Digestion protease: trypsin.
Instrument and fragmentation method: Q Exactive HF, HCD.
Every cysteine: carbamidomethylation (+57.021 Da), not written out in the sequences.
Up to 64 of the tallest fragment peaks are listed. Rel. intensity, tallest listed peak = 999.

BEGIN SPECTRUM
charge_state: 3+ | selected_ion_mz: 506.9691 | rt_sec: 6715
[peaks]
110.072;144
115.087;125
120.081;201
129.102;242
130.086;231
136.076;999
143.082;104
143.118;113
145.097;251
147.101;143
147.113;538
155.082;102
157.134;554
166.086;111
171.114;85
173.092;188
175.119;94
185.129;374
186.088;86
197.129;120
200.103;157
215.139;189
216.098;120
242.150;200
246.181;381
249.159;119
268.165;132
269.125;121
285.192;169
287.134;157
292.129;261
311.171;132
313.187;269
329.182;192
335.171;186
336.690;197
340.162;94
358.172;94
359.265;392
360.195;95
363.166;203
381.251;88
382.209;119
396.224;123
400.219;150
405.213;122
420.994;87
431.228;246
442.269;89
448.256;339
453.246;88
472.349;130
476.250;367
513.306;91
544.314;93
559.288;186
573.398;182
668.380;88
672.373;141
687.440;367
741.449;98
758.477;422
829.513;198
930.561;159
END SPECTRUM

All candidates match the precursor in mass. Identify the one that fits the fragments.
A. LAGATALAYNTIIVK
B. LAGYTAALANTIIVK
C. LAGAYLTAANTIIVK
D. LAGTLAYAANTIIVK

C fits best. Matches among the b and y ions: 9 for A, 10 for B, 13 for C and 10 for D.

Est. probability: 99%
Peak assignments: 147.113 -> y1 | 246.181 -> y2 | 359.265 -> y3 | 472.349 -> y4 | 573.398 -> y5 | 687.440 -> y6 | 758.477 -> y7 | 829.513 -> y8 | 930.561 -> y9 | 185.129 -> b2 | 242.150 -> b3 | 313.187 -> b4 | 476.250 -> b5 | 129.102 -> y1-H2O | 130.086 -> y1-NH3 | 741.449 -> y7-NH3 | 672.373 -> b7-H2O | 157.134 -> a2 | 285.192 -> a4 | 448.256 -> a5 | 115.087 -> internal-AA-CO | 143.082 -> internal-AA | 145.097 -> internal-TA-CO | 155.082 -> internal-TA-H2O | 173.092 -> internal-TA | 186.088 -> internal-AN | 197.129 -> internal-LT-H2O | 200.103 -> internal-AGA | 215.139 -> internal-LT | 216.098 -> internal-NT | 269.125 -> internal-ANT-H2O | 287.134 -> internal-ANT | 292.129 -> internal-GAY | 311.171 -> internal-NTI-H2O | 329.182 -> internal-NTI | 358.172 -> internal-TAAN | 363.166 -> internal-AGAY | 400.219 -> internal-ANTI | 405.213 -> internal-GAYL | 442.269 -> internal-NTII | 136.076 -> immonium Y